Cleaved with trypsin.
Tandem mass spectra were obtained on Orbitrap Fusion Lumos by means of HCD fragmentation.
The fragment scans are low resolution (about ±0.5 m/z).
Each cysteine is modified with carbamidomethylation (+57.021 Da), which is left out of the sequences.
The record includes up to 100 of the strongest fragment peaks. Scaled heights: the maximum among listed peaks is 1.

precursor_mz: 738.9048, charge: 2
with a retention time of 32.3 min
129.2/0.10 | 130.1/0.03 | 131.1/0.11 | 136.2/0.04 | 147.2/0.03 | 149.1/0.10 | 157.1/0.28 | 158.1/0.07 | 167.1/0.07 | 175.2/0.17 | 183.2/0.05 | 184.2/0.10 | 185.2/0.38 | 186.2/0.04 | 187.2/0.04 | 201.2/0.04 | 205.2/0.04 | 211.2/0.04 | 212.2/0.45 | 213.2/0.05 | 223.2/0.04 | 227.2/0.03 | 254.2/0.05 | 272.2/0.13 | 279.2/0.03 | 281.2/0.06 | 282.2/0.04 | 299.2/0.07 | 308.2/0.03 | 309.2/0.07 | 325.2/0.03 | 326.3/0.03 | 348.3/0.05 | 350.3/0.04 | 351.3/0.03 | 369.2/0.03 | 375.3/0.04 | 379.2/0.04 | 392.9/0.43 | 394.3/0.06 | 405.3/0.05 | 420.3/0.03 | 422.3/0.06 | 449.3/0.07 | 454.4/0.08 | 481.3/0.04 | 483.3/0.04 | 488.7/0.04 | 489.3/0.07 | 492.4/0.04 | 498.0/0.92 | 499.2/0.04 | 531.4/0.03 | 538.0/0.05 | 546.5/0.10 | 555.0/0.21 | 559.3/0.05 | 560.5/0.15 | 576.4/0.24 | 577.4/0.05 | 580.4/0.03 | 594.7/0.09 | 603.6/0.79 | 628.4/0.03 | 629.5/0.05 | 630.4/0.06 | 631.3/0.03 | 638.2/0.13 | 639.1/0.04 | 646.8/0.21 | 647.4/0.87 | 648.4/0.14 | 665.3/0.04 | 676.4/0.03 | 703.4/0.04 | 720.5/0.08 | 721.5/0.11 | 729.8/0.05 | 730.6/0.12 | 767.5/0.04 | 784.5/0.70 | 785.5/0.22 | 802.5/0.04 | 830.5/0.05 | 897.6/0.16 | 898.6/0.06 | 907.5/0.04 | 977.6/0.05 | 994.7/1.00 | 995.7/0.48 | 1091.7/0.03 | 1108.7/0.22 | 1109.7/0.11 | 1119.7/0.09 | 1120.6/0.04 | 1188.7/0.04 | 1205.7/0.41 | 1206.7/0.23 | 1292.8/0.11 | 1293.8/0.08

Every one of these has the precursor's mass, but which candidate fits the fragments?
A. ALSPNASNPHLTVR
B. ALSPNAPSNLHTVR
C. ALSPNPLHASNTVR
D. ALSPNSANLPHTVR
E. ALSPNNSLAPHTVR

Answer: C
Series b and y, matched ions: 16 for A, 15 for B, 24 for C, 17 for D and 15 for E.

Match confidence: almost certain
Interpreted peaks:
- 157.1: a2 or y1-H2O
- 175.2: y1
- 185.2: b2
- 254.2: b3-H2O
- 272.2: b3
- 369.2: b4
- 375.3: y3
- 392.9: y7++
- 449.3: y8++
- 483.3: b5
- 489.3: y4
- 498.0: y9++
- 555.0: y10++
- 559.3: y5-NH3
- 576.4: y5
- 577.4: y5 iso1
- 580.4: b6
- 603.6: y11++
- 629.5: y6-H2O
- 630.4: y6-NH3
- 631.3: y6-NH3 iso1
- 638.2: y12-H2O++
- 647.4: y6
- 648.4: y6 iso1
- 676.4: b7-NH3
- 767.5: y7-NH3
- 784.5: y7
- 785.5: y7 iso1
- 802.5: a8
- 830.5: b8
- 897.6: y8
- 898.6: y8 iso1
- 977.6: y9-NH3
- 994.7: y9
- 995.7: y9 iso1
- 1091.7: y10-NH3
- 1108.7: y10
- 1109.7: y10 iso1
- 1188.7: y11-NH3
- 1205.7: y11
- 1206.7: y11 iso1
- 1292.8: y12
- 1293.8: y12 iso1